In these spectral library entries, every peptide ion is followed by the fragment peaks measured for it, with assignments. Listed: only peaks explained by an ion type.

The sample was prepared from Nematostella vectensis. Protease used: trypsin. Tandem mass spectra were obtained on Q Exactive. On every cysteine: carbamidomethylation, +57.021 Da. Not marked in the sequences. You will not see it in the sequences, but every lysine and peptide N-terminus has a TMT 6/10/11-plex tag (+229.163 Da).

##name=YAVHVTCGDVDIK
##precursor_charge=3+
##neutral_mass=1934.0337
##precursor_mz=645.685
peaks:
- 110.071,"100" = imm(H)
- 133.043,"7" = imm(C(cam))
- 136.075,"7" = imm(Y)
- 201.123,"5" = internal-VT
- 209.139,"3" = internal-VH-CO
- 218.059,"2" = internal-CG
- 230.170,"65" = cleaved tag
- 237.134,"3" = internal-VH
- 262.085,"4" = internal-TC
- 333.085,"4" = internal-CGD
- 365.237,"2" = a1
- 376.275,"42" = y1
- 393.233,"10" = b1
- 400.236,"9" = b5 2+
- 434.132,"3" = internal-TCGD
- 436.274,"2" = a2
- 464.270,"18" = b2
- 489.359,"32" = y2
- 530.773,"3" = b7 2+
- 535.342,"4" = a3
- 563.337,"69" = b3
- 604.385,"19" = y3
- 672.402,"12" = a4
- 700.396,"88" = b4
- 703.453,"11" = y4
- 723.845,"4" = b11 2+
- 799.467,"5" = b5
- 818.480,"3" = y5
- 875.503,"11" = y6
- 882.502,"12" = b6-H2O
- 900.512,"9" = b6
- 1035.531,"9" = y7
- 1136.579,"10" = y8
- 1232.589,"10" = b9
- 1235.645,"2" = y9
P(correct): 99%

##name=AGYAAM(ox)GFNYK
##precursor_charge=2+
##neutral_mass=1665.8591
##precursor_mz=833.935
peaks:
- 136.075,"8" = imm(Y)
- 230.169,"100" = cleaved tag
- 273.211,"25" = a1
- 301.206,"24" = b1
- 358.226,"20" = b2
- 376.274,"34" = y1
- 493.295,"42" = a3
- 521.290,"30" = b3
- 539.336,"16" = y2
- 564.332,"10" = a4
- 592.326,"33" = b4
- 635.367,"8" = y3-H2O
- 653.379,"16" = y3
- 663.362,"26" = b5
- 746.400,"10" = b6-CH4SO
- 800.447,"7" = y4
- 803.418,"6" = b7-CH4SO
- 857.467,"26" = y5
- 940.503,"24" = y6-CH4SO
- 950.492,"10" = b8-CH4SO
- 1011.539,"19" = y7-CH4SO
- 1064.533,"13" = b9-CH4SO
- 1075.534,"3" = y7
- 1082.580,"12" = y8-CH4SO
- 1227.592,"6" = b10-CH4SO
- 1302.660,"13" = y10-CH4SO
P(correct): 99%

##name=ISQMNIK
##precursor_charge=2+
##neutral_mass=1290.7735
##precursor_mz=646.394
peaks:
- 101.071,"2" = imm(Q)
- 230.170,"100" = cleaved tag
- 315.258,"25" = a1
- 343.253,"28" = b1
- 359.248,"2" = y1-NH3
- 376.275,"37" = y1
- 402.289,"2" = a2
- 412.275,"1" = b2-H2O
- 430.285,"12" = b2
- 461.180,"2" = internal-SQMN
- 489.358,"11" = y2
- 530.349,"4" = a3
- 540.334,"2" = b3-H2O
- 558.343,"14" = b3
- 586.376,"2" = y3-NH3
- 603.401,"13" = y3
- 661.389,"2" = a4
- 689.382,"8" = b4
- 717.415,"2" = y4-NH3
- 734.441,"12" = y4
- 775.430,"3" = a5
- 803.425,"22" = b5
- 845.472,"3" = y5-NH3
- 862.499,"7" = y5
- 888.515,"5" = a6
- 899.483,"1" = b6-NH3
- 916.509,"11" = b6
- 931.519,"1" = y6-H2O
- 949.531,"37" = y6
P(correct): 99%

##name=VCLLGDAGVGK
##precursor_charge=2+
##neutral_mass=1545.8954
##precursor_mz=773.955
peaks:
- 133.043,"6" = imm(C(cam))
- 230.170,"100" = cleaved tag
- 246.127,"2" = internal-CL-CO
- 274.121,"3" = internal-CL
- 301.243,"18" = a1
- 329.238,"24" = b1
- 376.275,"23" = y1
- 433.296,"26" = y2
- 461.273,"3" = a2
- 489.268,"22" = b2
- 532.364,"4" = y3
- 574.356,"9" = a3
- 589.386,"9" = y4
- 602.351,"19" = b3
- 660.422,"28" = y5
- 687.439,"3" = a4
- 715.434,"16" = b4
- 757.438,"2" = y6-H2O
- 764.947,"5" = parent-H2O 2+
- 832.470,"22" = y7
- 887.484,"27" = b6
- 945.553,"11" = y8
- 958.517,"5" = b7
- 1015.542,"8" = b8
- 1058.638,"6" = y9
- 1114.610,"7" = b9
- 1171.620,"4" = b10
- 1218.668,"15" = y10
P(correct): 99%